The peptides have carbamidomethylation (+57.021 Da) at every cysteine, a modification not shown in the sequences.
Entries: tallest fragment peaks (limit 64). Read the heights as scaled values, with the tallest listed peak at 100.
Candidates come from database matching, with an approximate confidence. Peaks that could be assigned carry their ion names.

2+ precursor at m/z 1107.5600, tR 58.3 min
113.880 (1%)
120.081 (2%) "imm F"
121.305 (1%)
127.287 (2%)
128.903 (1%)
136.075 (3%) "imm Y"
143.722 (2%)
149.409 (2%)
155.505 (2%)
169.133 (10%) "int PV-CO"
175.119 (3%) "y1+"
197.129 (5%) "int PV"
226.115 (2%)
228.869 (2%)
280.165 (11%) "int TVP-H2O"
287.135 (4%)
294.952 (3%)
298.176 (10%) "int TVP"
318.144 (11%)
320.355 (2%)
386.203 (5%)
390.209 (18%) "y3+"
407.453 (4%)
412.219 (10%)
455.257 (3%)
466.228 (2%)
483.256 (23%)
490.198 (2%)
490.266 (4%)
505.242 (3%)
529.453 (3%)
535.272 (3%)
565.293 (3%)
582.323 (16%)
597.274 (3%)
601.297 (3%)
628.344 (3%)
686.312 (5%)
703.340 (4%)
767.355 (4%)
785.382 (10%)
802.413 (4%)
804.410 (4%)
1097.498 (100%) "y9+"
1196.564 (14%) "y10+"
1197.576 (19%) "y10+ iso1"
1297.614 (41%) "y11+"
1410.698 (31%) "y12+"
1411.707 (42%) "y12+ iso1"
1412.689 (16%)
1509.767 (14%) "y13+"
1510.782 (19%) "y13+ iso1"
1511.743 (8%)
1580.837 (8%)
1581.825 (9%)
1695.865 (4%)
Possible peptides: {"(+43.01)-QPVKHAVITVPAYFNDSQR selected as M+1": "85%", "(+43.01)-Q(+0.98)PVKHAVITVPAYFNDSQR": "5%"}
Deamidation and a 13C precursor both add about 1 Da.
Modified residues: carbamylation on the N-terminus; Calculated monoisotopic mass: 2212.1389 Da; Explained intensity: 63%; Bond coverage: 7 of 18; Measured neutral mass: 2213.105 Da (M+1 peak)

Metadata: Sample organism: Homo sapiens. Fragmented by HCD.